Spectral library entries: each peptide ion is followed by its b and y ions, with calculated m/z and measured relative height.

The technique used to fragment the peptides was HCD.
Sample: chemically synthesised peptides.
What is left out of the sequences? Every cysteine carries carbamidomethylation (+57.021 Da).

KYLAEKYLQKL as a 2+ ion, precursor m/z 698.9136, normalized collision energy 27
{"mz": 260.197, "i": 41} <y2>
{"mz": 292.166, "i": 11} <b2>
{"mz": 405.250, "i": 12} <b3>
{"mz": 633.366, "i": 100} <b10++>
{"mz": 634.866, "i": 24} <y10++>
{"mz": 792.498, "i": 15} <y6>
{"mz": 921.540, "i": 15} <y7>
{"mz": 992.578, "i": 39} <y8>
{"mz": 1009.572, "i": 20} <b8>
{"mz": 1105.662, "i": 49} <y9>
{"mz": 1137.630, "i": 28} <b9>
{"mz": 1268.725, "i": 13} <y10>

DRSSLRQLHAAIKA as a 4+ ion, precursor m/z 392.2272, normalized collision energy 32
{"mz": 218.150, "i": 64} <y2>
{"mz": 331.234, "i": 22} <y3>
{"mz": 358.196, "i": 30} <b6++>
{"mz": 365.200, "i": 82} <b9+++>
{"mz": 388.879, "i": 44} <b10+++>
{"mz": 402.271, "i": 20} <y4>
{"mz": 412.558, "i": 31} <b11+++>
{"mz": 422.225, "i": 55} <b7++>
{"mz": 446.199, "i": 11} <b4>
{"mz": 478.767, "i": 100} <b8++>
{"mz": 547.297, "i": 90} <b9++>
{"mz": 559.283, "i": 7} <b5>
{"mz": 582.815, "i": 34} <b10++>
{"mz": 618.334, "i": 83} <b11++>
{"mz": 674.876, "i": 13} <b12++>

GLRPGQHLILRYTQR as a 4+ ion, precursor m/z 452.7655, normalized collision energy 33
{"mz": 164.111, "i": 1} <b3++>
{"mz": 171.113, "i": 4} <b2>
{"mz": 175.119, "i": 11} <y1>
{"mz": 303.178, "i": 2} <y2>
{"mz": 305.177, "i": 4} <b6++>
{"mz": 327.214, "i": 10} <b3>
{"mz": 362.198, "i": 2} <y5++>
{"mz": 373.706, "i": 20} <b7++>
{"mz": 400.572, "i": 29} <y9+++>
{"mz": 404.225, "i": 5} <y3>
{"mz": 414.591, "i": 2} <b11+++>
{"mz": 418.741, "i": 15} <y6++>
{"mz": 430.248, "i": 10} <b8++>
{"mz": 475.283, "i": 82} <y7++>
{"mz": 481.288, "i": 10} <b5>
{"mz": 486.791, "i": 5} <b9++>
{"mz": 494.616, "i": 13} <y12+++>
{"mz": 531.825, "i": 100} <y8++>
{"mz": 543.333, "i": 1} <b10++>
{"mz": 545.314, "i": 2} <b14+++>
{"mz": 546.650, "i": 10} <y13+++>
{"mz": 567.289, "i": 7} <y4>
{"mz": 584.344, "i": 1} <y14+++>
{"mz": 600.354, "i": 33} <y9++>
{"mz": 609.347, "i": 44} <b6>
{"mz": 692.894, "i": 3} <y11++>
{"mz": 741.420, "i": 3} <y12++>
{"mz": 746.406, "i": 8} <b7>

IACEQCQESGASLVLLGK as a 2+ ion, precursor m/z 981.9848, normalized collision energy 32
{"mz": 147.113, "i": 23} <y1>
{"mz": 185.128, "i": 20} <b2>
{"mz": 204.134, "i": 100} <y2>
{"mz": 317.218, "i": 69} <y3>
{"mz": 345.159, "i": 48} <b3>
{"mz": 430.302, "i": 96} <y4>
{"mz": 474.202, "i": 17} <b4>
{"mz": 529.371, "i": 37} <y5>
{"mz": 602.260, "i": 20} <b5>
{"mz": 642.455, "i": 11} <y6>
{"mz": 681.358, "i": 98} <y13++>
{"mz": 729.487, "i": 27} <y7>
{"mz": 762.291, "i": 11} <b6>
{"mz": 800.524, "i": 6} <y8>
{"mz": 857.545, "i": 30} <y9>
{"mz": 890.349, "i": 8} <b7>
{"mz": 944.578, "i": 49} <y10>
{"mz": 1019.392, "i": 7} <b8>
{"mz": 1073.620, "i": 41} <y11>
{"mz": 1201.679, "i": 20} <y12>
{"mz": 1234.483, "i": 8} <b11>
{"mz": 1361.709, "i": 38} <y13>
{"mz": 1489.768, "i": 10} <y14>
{"mz": 1618.811, "i": 12} <y15>

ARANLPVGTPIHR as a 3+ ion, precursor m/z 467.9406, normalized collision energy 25
{"mz": 156.593, "i": 1} <y2++>
{"mz": 175.119, "i": 8} <y1>
{"mz": 207.116, "i": 1} <b4++>
{"mz": 213.135, "i": 1} <y3++>
{"mz": 228.146, "i": 1} <b2>
{"mz": 261.661, "i": 44} <y4++>
{"mz": 263.658, "i": 6} <b5++>
{"mz": 312.185, "i": 81} <y5++>
{"mz": 340.696, "i": 6} <y6++>
{"mz": 361.719, "i": 7} <b7++>
{"mz": 390.230, "i": 10} <y7++>
{"mz": 413.226, "i": 13} <b4>
{"mz": 425.262, "i": 6} <y3>
{"mz": 438.756, "i": 19} <y8++>
{"mz": 440.754, "i": 10} <b9++>
{"mz": 495.298, "i": 1} <y9++>
{"mz": 522.315, "i": 86} <y4>
{"mz": 526.310, "i": 100} <b5>
{"mz": 552.320, "i": 1} <y10++>
{"mz": 614.352, "i": 1} <b12++>
{"mz": 623.362, "i": 11} <y5>
{"mz": 680.384, "i": 71} <y6>
{"mz": 722.431, "i": 17} <b7>
{"mz": 779.452, "i": 34} <y7>
{"mz": 876.505, "i": 5} <y8>
{"mz": 880.500, "i": 11} <b9>
{"mz": 1090.637, "i": 1} <b11>

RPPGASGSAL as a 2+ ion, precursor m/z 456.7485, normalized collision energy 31
{"mz": 132.102, "i": 81} <y1>
{"mz": 203.139, "i": 34} <y2>
{"mz": 254.161, "i": 7} <b2>
{"mz": 283.656, "i": 6} <b6++>
{"mz": 312.167, "i": 6} <b7++>
{"mz": 355.683, "i": 15} <b8++>
{"mz": 391.201, "i": 4} <b9++>
{"mz": 408.235, "i": 4} <b4>
{"mz": 479.272, "i": 23} <b5>
{"mz": 566.305, "i": 12} <b6>
{"mz": 623.326, "i": 33} <b7>
{"mz": 659.336, "i": 3} <y8>
{"mz": 710.358, "i": 88} <b8>
{"mz": 781.395, "i": 100} <b9>

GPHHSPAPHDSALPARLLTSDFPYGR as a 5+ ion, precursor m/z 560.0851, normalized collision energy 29
{"mz": 155.081, "i": 2} <b2>
{"mz": 175.119, "i": 6} <y1>
{"mz": 232.140, "i": 8} <y2>
{"mz": 246.632, "i": 58} <y4++>
{"mz": 261.130, "i": 2} <b8+++>
{"mz": 292.140, "i": 5} <b3>
{"mz": 320.166, "i": 7} <y5++>
{"mz": 342.664, "i": 1} <b7++>
{"mz": 345.158, "i": 1} <b10+++>
{"mz": 374.169, "i": 5} <b11+++>
{"mz": 391.191, "i": 2} <b8++>
{"mz": 395.204, "i": 35} <y3>
{"mz": 397.848, "i": 3} <b12+++>
{"mz": 429.199, "i": 4} <b4>
{"mz": 459.720, "i": 6} <b9++>
{"mz": 492.257, "i": 100} <y4>
{"mz": 498.268, "i": 2} <y13+++>
{"mz": 516.231, "i": 4} <b5>
{"mz": 517.234, "i": 9} <b10++>
{"mz": 528.261, "i": 1} <y9++>
{"mz": 581.301, "i": 3} <b17+++>
{"mz": 596.268, "i": 35} <b12++>
{"mz": 618.996, "i": 5} <b18+++>
{"mz": 639.325, "i": 15} <y5>
{"mz": 652.678, "i": 7} <b19+++>
{"mz": 652.810, "i": 25} <b13++>
{"mz": 672.681, "i": 2} <y18+++>
{"mz": 681.689, "i": 3} <b20+++>
{"mz": 684.321, "i": 5} <b7>
{"mz": 698.373, "i": 3} <y12++>
{"mz": 720.031, "i": 68} <b21+++>
{"mz": 746.899, "i": 36} <y13++>
{"mz": 754.352, "i": 3} <y6>
{"mz": 769.054, "i": 3} <b22+++>
{"mz": 1079.543, "i": 9} <b21++>

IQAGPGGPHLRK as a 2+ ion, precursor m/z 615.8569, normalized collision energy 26
{"mz": 147.113, "i": 4} <y1>
{"mz": 242.150, "i": 55} <b2>
{"mz": 303.214, "i": 5} <y2>
{"mz": 313.187, "i": 21} <b3>
{"mz": 370.208, "i": 8} <b4>
{"mz": 416.298, "i": 3} <y3>
{"mz": 431.256, "i": 12} <y8++>
{"mz": 459.767, "i": 17} <y9++>
{"mz": 495.286, "i": 72} <y10++>
{"mz": 542.804, "i": 14} <b11++>
{"mz": 559.315, "i": 41} <y11++>
{"mz": 650.410, "i": 13} <y5>
{"mz": 707.431, "i": 10} <y6>
{"mz": 815.416, "i": 4} <b9>
{"mz": 861.505, "i": 41} <y8>
{"mz": 918.527, "i": 47} <y9>
{"mz": 928.500, "i": 5} <b10>
{"mz": 989.564, "i": 100} <y10>

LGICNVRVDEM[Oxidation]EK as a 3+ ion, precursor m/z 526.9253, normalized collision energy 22
{"mz": 147.113, "i": 2} <y1>
{"mz": 171.113, "i": 9} <b2>
{"mz": 284.197, "i": 2} <b3>
{"mz": 407.224, "i": 1} <b7++>
{"mz": 444.228, "i": 1} <b4>
{"mz": 461.719, "i": 3} <y7++>
{"mz": 511.253, "i": 2} <y8++>
{"mz": 514.271, "i": 1} <b9++>
{"mz": 552.233, "i": 1} <y4>
{"mz": 568.274, "i": 8} <y9++>
{"mz": 648.290, "i": 50} <y10++>
{"mz": 704.832, "i": 34} <y11++>
{"mz": 716.832, "i": 1} <b12++>
{"mz": 733.342, "i": 100} <y12++>
{"mz": 766.329, "i": 1} <y6>

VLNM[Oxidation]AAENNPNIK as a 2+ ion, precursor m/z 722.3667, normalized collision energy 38
{"mz": 147.113, "i": 15} <y1>
{"mz": 213.160, "i": 33} <b2>
{"mz": 260.197, "i": 14} <y2>
{"mz": 327.203, "i": 30} <b3>
{"mz": 374.240, "i": 7} <y3>
{"mz": 471.293, "i": 100} <y4>
{"mz": 474.238, "i": 5} <b4>
{"mz": 545.275, "i": 2} <b5>
{"mz": 585.336, "i": 16} <y5>
{"mz": 616.312, "i": 2} <b6>
{"mz": 699.378, "i": 22} <y6>
{"mz": 828.421, "i": 30} <y7>
{"mz": 899.458, "i": 46} <y8>
{"mz": 970.495, "i": 38} <y9>
{"mz": 1117.531, "i": 3} <y10>
{"mz": 1231.574, "i": 2} <y11>

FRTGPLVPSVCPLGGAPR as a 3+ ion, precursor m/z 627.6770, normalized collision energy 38
{"mz": 175.119, "i": 25} <y1>
{"mz": 229.130, "i": 2} <y5++>
{"mz": 272.172, "i": 10} <y2>
{"mz": 304.177, "i": 3} <b2>
{"mz": 334.198, "i": 7} <y7++>
{"mz": 400.230, "i": 8} <y4>
{"mz": 414.213, "i": 2} <y8++>
{"mz": 457.252, "i": 37} <y5>
{"mz": 462.246, "i": 3} <b4>
{"mz": 555.790, "i": 2} <y11++>
{"mz": 570.336, "i": 17} <y6>
{"mz": 667.389, "i": 100} <y7>
{"mz": 672.383, "i": 45} <b6>
{"mz": 771.451, "i": 50} <b7>
{"mz": 827.419, "i": 37} <y8>
{"mz": 926.488, "i": 12} <y9>
{"mz": 955.536, "i": 9} <b9>
{"mz": 1013.520, "i": 16} <y10>
{"mz": 1054.604, "i": 7} <b10>
{"mz": 1110.572, "i": 23} <y11>

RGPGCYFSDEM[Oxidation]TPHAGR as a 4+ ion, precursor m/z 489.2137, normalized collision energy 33
{"mz": 175.119, "i": 15} <y1>
{"mz": 214.130, "i": 6} <b2>
{"mz": 220.622, "i": 3} <y4++>
{"mz": 232.140, "i": 22} <y2>
{"mz": 264.621, "i": 6} <b5++>
{"mz": 269.148, "i": 8} <y5++>
{"mz": 303.178, "i": 31} <y3>
{"mz": 346.153, "i": 3} <b6++>
{"mz": 368.204, "i": 25} <b4>
{"mz": 393.190, "i": 9} <y7++>
{"mz": 440.236, "i": 13} <y4>
{"mz": 457.711, "i": 15} <y8++>
{"mz": 515.225, "i": 24} <y9++>
{"mz": 528.235, "i": 100} <b5>
{"mz": 537.289, "i": 100} <y5>
{"mz": 558.741, "i": 57} <y10++>
{"mz": 632.275, "i": 15} <y11++>
{"mz": 638.337, "i": 29} <y6>
{"mz": 691.298, "i": 78} <b6>
{"mz": 785.372, "i": 10} <y7>
{"mz": 838.366, "i": 7} <b7>
{"mz": 914.415, "i": 4} <y8>

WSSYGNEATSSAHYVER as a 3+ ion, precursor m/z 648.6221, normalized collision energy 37
{"mz": 175.119, "i": 47} <y1>
{"mz": 274.119, "i": 22} <b2>
{"mz": 304.162, "i": 22} <y2>
{"mz": 352.180, "i": 22} <y5++>
{"mz": 361.151, "i": 4} <b3>
{"mz": 387.698, "i": 5} <y6++>
{"mz": 403.230, "i": 39} <y3>
{"mz": 431.214, "i": 8} <y7++>
{"mz": 474.730, "i": 16} <y8++>
{"mz": 525.254, "i": 22} <y9++>
{"mz": 560.773, "i": 20} <y10++>
{"mz": 566.293, "i": 74} <y4>
{"mz": 625.294, "i": 9} <y11++>
{"mz": 682.315, "i": 7} <y12++>
{"mz": 703.352, "i": 63} <y5>
{"mz": 710.826, "i": 12} <y13++>
{"mz": 774.389, "i": 40} <y6>
{"mz": 792.358, "i": 6} <y14++>
{"mz": 835.874, "i": 4} <y15++>
{"mz": 861.421, "i": 54} <y7>
{"mz": 879.390, "i": 1} <y16++>
{"mz": 948.453, "i": 87} <y8>
{"mz": 1049.501, "i": 100} <y9>
{"mz": 1120.538, "i": 69} <y10>
{"mz": 1249.581, "i": 18} <y11>
{"mz": 1363.624, "i": 6} <y12>
{"mz": 1420.645, "i": 14} <y13>
{"mz": 1583.708, "i": 1} <y14>

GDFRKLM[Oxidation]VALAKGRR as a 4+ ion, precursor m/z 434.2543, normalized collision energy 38
{"mz": 130.085, "i": 1} <y3+++>
{"mz": 173.056, "i": 8} <b2>
{"mz": 175.119, "i": 100} <y1>
{"mz": 258.672, "i": 8} <y4++>
{"mz": 294.190, "i": 22} <y5++>
{"mz": 350.732, "i": 32} <y6++>
{"mz": 359.206, "i": 8} <b6++>
{"mz": 386.251, "i": 73} <y7++>
{"mz": 388.242, "i": 12} <y3>
{"mz": 420.264, "i": 3} <y11+++>
{"mz": 435.785, "i": 41} <y8++>
{"mz": 476.225, "i": 6} <b4>
{"mz": 509.303, "i": 6} <y9++>
{"mz": 516.336, "i": 7} <y4>
{"mz": 574.318, "i": 18} <b10++>
{"mz": 587.374, "i": 9} <y5>
{"mz": 604.320, "i": 18} <b5>